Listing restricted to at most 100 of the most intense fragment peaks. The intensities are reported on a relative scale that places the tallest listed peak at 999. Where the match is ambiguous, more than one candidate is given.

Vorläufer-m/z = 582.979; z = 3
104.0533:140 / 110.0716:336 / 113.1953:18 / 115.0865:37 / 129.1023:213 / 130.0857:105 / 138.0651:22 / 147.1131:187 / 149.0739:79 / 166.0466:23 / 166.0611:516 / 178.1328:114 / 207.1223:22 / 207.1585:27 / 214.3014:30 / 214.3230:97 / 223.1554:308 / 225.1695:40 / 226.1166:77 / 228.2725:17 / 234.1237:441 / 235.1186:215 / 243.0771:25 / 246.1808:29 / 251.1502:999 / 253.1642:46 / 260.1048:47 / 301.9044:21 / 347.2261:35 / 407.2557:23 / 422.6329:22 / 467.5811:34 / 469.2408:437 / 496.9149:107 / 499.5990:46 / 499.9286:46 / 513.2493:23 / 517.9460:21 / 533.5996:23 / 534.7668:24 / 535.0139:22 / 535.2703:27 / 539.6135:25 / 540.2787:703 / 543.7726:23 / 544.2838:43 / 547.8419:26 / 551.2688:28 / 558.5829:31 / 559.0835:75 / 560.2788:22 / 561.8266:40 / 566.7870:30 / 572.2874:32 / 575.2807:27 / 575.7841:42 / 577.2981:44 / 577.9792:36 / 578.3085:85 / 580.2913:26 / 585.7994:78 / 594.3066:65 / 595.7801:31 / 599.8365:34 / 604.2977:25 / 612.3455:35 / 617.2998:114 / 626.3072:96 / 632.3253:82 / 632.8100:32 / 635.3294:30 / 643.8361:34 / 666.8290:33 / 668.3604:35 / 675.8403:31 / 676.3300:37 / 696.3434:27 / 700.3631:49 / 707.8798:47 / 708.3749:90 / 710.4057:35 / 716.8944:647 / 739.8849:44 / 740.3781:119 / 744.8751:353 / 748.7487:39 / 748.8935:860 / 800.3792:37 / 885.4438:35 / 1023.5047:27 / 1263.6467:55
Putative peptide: LHPHFSRIM(+15.99)HQTVK
ID confidence: 99%
Other possibilities: none close
PTMs: oxidation on M9
Explained intensity: 45%
Bond coverage: 7 of 13
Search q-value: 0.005
Protein: Hexokinase-1 (Hk1, P17710)
Location: 923-936
Organism: Mus musculus
Observed mass: 1745.915 Da
Ion assignments: immonium M = 104.0533, immonium H = 110.0716, y1-H2O = 129.1023, y1-NH3 = 130.0857, y1 = 147.1131, a2 = 223.1554, y2 = 246.1808, b2 = 251.1502, y3 = 347.2261, y12^3+ = 499.5990, y12^3+ M+1 = 499.9286, precursor-NH3^3+ = 577.2981, y5 = 612.3455, b5 = 632.3253, y11^2+ = 700.3631, y12-CH4SO^2+ = 716.8944, y12-H2O^2+ = 739.8849, y12-NH3^2+ = 740.3781, y12^2+ = 748.8935

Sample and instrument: The sample is from Mus musculus. The sample: strain: C57BL/10J; extract: SDS lysate, MED FASP LysC and trypsin digest. The digestion used trypsin. Run on Q Exactive HF, fragmented with HCD.